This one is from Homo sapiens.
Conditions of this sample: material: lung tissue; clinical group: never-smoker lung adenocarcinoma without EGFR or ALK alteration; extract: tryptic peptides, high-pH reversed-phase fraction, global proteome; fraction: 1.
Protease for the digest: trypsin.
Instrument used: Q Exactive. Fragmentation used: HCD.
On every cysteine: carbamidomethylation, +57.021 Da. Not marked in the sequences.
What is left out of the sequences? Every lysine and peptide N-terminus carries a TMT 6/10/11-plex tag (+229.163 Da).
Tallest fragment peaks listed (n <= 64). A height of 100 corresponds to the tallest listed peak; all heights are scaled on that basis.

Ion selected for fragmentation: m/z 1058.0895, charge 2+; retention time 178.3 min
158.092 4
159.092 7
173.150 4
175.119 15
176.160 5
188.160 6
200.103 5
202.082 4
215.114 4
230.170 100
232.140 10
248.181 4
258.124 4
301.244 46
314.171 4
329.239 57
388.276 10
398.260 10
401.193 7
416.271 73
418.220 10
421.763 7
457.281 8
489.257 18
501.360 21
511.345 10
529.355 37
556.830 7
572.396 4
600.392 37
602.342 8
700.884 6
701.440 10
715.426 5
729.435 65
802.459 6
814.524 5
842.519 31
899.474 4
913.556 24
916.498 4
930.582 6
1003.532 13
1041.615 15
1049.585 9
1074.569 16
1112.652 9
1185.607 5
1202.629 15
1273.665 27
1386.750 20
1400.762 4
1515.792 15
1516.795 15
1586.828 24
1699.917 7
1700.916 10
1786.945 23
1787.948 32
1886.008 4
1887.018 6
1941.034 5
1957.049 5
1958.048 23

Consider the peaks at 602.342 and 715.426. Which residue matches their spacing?
Observed difference: 113.084. Matching residue: leucine or isoleucine (L/I). Residue mass: 113.084.

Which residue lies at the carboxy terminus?
Arginine, symbol R.

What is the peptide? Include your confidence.
#1 VSIAELAQASNSLIAWGR - 0.99

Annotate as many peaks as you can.
175.119 (y1 +R) | 232.140 (y2 +G) | 418.220 (y3 +W) | 489.257 (y4 +A) | 602.342 (y5 +I) | 715.426 (y6 +L) | 802.459 (y7 +S) | 916.498 (y8 +N) | 1003.532 (y9 +S) | 1074.569 (y10 +A) | 1202.629 (y11 +Q) | 1273.665 (y12 +A) | 1386.750 (y13 +L) | 1515.792 (y14 +E) | 1586.828 (y15 +A) | 1699.917 (y16 +I) | 1786.945 (y17 +S) | 329.239 (b1 +V) | 416.271 (b2 +S) | 529.355 (b3 +I) | 600.392 (b4 +A) | 729.435 (b5 +E) | 842.519 (b6 +L) | 913.556 (b7 +A) | 1041.615 (b8 +Q) | 1112.652 (b9 +A) | 1400.762 (b12 +SNS) | 158.092 (y1-NH3) | 215.114 (y2-NH3) | 401.193 (y3-NH3) | 899.474 (y8-NH3) | 1185.607 (y11-NH3) | 398.260 (b2-H2O) | 511.345 (b3-H2O) | 301.244 (a1) | 388.276 (a2) | 501.360 (a3) | 572.396 (a4) | 701.440 (a5) | 814.524 (a6) | 1049.585 (prec-NH3^2+) | 200.103 (internal AQ) | 202.082 (internal SN) | 258.124 (internal AW) | 314.171 (internal IAE) | 159.092 (W immonium) | 230.170 (tag ion) | 1516.795 (y14 iso1) | 1700.916 (y16 iso1) | 1787.948 (y17 iso1)

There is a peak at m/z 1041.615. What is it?
Assignment for m/z 1041.615: b8, i.e. the first 8 residues (VSIAELAQ), charge 1+.

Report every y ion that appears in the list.
y1, y2, y3, y4, y5, y6, y7, y8, y9, y10, y11, y12, y13, y14, y15, y16 and y17.

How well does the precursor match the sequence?
Expected m/z 1058.0916; deviation -2.0 ppm.